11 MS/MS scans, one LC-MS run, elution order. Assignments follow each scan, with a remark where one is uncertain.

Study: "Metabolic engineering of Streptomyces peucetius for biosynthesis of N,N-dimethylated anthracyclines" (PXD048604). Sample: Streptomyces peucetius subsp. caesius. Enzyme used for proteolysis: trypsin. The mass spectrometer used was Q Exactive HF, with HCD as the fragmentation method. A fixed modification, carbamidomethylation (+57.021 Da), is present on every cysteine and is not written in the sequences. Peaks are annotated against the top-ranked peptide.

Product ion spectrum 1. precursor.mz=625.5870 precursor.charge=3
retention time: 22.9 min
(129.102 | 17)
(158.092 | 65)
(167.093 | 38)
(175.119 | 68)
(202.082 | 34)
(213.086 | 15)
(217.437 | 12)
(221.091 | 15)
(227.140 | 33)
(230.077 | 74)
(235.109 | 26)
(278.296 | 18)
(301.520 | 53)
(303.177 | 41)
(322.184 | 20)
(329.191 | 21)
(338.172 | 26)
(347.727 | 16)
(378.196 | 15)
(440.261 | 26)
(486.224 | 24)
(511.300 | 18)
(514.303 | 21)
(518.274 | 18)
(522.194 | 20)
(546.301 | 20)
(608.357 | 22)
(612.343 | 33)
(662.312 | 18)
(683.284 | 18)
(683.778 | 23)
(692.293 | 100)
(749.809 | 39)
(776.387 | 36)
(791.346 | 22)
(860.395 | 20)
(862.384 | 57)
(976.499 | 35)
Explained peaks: no ion series assigned
Leading candidate: unknown

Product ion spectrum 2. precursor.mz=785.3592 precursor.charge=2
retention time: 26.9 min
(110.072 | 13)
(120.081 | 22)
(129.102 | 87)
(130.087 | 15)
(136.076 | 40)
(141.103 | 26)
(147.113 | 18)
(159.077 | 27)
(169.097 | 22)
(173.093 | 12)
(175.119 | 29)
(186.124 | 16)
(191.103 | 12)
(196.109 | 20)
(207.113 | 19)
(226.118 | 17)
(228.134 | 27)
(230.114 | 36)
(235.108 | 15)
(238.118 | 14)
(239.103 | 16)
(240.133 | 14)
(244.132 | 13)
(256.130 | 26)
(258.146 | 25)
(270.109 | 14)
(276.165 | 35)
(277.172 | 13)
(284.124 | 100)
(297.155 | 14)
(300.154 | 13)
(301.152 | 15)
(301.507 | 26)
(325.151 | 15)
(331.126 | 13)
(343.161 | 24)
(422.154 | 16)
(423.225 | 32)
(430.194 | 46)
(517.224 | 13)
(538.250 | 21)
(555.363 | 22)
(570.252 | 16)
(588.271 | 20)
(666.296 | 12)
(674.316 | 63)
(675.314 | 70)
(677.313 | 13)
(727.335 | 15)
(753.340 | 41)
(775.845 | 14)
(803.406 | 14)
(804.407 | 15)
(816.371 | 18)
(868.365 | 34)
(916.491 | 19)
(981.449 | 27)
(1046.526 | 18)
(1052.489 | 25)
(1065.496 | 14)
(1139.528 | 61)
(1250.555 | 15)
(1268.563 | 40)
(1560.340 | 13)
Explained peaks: no ion series assigned
Leading candidate: not identified

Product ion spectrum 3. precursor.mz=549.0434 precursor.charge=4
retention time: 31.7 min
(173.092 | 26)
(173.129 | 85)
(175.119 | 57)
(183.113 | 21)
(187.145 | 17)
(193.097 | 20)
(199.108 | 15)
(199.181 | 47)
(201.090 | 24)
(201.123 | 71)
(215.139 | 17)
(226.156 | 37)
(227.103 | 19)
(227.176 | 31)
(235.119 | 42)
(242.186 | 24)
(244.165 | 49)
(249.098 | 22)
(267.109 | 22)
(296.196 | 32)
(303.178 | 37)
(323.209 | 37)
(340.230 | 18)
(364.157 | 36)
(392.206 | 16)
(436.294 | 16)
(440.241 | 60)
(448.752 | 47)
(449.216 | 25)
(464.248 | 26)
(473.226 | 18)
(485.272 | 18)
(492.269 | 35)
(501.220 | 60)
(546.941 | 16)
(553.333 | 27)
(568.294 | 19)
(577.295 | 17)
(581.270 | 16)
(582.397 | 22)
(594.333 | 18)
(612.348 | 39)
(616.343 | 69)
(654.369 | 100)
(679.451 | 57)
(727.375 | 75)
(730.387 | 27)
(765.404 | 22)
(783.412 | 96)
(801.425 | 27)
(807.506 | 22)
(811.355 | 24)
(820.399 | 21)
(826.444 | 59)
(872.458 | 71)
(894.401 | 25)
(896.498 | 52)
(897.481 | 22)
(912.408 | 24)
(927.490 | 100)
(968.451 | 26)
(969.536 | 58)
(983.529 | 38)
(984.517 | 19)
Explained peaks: no ion series assigned
Leading candidate: no confident match

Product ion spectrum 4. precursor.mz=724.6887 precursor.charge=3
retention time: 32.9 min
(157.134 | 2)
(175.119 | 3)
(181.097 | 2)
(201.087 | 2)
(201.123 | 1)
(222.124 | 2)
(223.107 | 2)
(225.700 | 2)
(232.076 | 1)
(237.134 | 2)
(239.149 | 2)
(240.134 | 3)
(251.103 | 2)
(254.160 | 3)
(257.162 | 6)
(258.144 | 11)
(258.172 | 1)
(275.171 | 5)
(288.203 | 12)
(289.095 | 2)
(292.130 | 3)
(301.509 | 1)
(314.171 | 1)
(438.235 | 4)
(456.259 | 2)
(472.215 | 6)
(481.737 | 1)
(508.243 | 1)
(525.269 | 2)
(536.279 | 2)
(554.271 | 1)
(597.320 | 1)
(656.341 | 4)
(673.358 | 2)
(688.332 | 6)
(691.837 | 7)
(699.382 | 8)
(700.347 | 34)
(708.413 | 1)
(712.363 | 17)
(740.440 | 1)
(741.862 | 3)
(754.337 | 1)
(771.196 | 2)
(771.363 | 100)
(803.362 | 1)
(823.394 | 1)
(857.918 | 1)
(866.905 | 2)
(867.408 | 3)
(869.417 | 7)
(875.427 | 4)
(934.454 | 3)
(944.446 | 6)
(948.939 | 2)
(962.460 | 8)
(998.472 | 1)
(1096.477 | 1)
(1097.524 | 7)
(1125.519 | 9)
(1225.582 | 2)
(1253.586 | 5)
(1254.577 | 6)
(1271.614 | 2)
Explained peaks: no ion series assigned
Leading candidate: not identified

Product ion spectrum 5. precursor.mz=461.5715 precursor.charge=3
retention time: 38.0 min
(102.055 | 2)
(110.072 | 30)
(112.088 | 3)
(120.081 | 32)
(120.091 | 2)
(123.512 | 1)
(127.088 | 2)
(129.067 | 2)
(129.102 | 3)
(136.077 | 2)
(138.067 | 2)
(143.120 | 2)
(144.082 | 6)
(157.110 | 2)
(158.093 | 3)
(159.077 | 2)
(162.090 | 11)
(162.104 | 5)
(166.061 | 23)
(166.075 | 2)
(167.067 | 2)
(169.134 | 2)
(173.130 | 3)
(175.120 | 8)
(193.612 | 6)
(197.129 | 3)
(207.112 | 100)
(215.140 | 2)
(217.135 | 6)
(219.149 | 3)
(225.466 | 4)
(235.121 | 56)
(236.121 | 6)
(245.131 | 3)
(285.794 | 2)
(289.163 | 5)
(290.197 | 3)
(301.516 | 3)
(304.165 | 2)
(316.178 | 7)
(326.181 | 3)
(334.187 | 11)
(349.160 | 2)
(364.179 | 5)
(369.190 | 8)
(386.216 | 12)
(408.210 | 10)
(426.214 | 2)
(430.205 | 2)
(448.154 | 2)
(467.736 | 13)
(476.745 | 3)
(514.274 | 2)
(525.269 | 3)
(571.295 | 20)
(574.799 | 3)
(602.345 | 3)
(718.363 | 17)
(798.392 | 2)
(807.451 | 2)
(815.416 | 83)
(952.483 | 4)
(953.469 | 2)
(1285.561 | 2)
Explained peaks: no ion series assigned
Leading candidate: no peptide assigned

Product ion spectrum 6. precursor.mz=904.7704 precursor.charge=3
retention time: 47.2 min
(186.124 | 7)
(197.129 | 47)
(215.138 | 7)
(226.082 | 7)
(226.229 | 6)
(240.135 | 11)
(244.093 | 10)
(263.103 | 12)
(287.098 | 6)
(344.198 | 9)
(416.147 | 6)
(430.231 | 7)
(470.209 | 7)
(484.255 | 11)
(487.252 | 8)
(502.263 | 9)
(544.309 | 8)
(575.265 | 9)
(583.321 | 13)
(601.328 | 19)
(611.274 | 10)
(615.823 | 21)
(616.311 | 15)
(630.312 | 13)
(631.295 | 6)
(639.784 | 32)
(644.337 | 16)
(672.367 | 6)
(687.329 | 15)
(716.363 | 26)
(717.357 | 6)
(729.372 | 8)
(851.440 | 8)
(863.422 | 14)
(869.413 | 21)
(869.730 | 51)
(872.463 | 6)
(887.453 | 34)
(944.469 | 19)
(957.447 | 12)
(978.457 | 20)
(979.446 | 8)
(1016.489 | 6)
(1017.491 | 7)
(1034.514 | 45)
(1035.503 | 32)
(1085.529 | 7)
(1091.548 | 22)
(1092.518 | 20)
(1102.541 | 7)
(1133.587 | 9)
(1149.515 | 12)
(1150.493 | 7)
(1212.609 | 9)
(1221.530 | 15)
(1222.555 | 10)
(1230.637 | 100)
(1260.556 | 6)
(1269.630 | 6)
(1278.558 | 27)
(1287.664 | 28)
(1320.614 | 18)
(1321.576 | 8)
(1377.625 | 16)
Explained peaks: no ion series assigned
Leading candidate: no confident match

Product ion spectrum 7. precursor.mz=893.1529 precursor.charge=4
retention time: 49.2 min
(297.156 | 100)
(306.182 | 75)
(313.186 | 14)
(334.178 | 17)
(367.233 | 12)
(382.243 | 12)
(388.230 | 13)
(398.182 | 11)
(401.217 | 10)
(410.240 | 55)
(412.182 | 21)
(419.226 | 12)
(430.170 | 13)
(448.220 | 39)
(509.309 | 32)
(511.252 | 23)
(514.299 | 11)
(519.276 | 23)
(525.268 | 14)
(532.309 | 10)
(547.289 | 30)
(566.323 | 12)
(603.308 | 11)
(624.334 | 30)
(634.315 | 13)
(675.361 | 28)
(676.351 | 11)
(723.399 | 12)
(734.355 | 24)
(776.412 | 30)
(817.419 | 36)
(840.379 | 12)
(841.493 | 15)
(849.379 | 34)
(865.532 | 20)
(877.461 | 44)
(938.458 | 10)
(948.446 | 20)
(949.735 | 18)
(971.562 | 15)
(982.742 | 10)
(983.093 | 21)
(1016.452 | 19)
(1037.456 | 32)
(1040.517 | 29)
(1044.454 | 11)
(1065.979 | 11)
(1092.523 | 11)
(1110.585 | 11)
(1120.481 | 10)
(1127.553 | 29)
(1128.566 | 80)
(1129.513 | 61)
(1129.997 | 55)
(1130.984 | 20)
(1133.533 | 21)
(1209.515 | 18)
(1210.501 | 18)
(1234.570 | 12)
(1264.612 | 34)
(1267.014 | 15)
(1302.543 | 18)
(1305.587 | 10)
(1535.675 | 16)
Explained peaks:
388.230,y4
519.276,y5 +M
675.361,y7 +GV
776.412,y8 +T
877.461,y9 +T
1040.517,y10 +Y
1127.553,y11 +S
1264.612,y12 +H
840.379,y15++ +HYD
1037.456,y18++ +PCH
1129.513,y20++ +PS
1209.515,y21++ +C
1267.014,y22++ +D
1302.543,y23++ +A
949.735,y25+++ +GW
982.742,y26+++ +V
511.252,b5
624.334,b6 +L
723.399,b7 +V
1120.481,y20-H2O++
297.156,int PQA
313.186,int QAL
410.240,int PQAL
412.182,int DPQA
430.170,int GWAD
509.309,int PQALV
Leading candidate: VDPQALVGWADCPSPCHHYDHSYTTGVMGGVR
P(correct): 99%

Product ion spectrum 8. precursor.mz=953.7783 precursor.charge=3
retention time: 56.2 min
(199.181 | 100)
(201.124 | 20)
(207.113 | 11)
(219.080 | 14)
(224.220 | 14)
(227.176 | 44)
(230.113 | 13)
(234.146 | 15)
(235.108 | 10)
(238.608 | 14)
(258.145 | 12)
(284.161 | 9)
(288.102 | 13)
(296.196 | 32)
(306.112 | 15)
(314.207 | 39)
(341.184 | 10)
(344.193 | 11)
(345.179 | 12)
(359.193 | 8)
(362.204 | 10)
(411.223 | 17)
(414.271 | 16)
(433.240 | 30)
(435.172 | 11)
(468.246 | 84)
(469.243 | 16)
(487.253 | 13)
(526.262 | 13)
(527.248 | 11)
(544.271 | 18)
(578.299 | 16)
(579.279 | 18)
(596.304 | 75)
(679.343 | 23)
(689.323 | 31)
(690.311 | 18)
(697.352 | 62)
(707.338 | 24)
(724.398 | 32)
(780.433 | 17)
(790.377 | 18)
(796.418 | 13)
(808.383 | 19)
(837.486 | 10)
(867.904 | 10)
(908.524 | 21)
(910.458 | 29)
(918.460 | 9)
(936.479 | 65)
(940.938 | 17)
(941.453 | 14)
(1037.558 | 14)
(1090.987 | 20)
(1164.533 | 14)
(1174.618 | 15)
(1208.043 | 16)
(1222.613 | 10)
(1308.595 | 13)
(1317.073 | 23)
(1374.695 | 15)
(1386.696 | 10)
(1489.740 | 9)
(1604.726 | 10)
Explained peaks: no ion series assigned
Leading candidate: unknown

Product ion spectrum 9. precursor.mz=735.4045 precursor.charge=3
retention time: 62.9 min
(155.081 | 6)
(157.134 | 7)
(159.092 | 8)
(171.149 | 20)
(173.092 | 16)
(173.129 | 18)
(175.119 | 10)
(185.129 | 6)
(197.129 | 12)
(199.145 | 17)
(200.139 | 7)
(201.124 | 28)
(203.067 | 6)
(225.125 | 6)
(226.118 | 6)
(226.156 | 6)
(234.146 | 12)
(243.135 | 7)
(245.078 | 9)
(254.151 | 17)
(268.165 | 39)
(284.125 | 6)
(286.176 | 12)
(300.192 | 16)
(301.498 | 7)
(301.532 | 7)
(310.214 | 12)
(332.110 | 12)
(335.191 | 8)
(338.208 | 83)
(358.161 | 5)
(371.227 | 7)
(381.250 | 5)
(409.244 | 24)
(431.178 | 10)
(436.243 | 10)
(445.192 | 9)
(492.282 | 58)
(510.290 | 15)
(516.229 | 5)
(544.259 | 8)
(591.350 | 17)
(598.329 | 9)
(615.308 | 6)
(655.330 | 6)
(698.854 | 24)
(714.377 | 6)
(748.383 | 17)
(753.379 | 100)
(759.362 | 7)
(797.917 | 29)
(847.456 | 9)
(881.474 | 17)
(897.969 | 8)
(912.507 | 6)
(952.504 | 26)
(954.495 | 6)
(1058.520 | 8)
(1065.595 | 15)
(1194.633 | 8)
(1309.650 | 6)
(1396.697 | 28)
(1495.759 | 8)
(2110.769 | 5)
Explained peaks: no ion series assigned
Leading candidate: no reliable match

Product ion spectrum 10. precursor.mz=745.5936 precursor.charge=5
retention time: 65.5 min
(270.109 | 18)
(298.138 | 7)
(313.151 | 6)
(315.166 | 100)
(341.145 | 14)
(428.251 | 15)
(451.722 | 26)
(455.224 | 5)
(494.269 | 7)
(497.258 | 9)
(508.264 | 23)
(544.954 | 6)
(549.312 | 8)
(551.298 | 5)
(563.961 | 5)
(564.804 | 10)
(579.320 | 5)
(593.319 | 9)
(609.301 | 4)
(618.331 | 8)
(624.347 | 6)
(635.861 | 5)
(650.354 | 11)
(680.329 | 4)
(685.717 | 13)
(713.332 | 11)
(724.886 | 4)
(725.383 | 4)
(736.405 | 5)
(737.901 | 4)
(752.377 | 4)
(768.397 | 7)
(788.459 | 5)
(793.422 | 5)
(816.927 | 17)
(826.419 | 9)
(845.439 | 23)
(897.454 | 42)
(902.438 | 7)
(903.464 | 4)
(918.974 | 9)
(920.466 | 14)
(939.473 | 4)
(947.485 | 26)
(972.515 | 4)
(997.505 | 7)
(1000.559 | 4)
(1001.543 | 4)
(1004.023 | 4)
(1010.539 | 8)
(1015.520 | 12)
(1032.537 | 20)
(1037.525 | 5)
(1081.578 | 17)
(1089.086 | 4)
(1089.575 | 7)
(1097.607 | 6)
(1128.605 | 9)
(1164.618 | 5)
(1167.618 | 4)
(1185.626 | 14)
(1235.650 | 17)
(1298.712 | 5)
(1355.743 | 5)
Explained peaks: no ion series assigned
Leading candidate: unassigned

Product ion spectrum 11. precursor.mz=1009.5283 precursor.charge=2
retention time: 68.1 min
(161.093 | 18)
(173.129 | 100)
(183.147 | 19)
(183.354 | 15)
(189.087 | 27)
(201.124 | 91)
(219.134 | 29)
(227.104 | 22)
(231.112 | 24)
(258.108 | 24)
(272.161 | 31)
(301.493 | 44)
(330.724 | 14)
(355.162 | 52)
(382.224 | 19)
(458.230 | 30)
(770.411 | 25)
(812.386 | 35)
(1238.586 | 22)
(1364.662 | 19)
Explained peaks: no ion series assigned
Leading candidate: no peptide assigned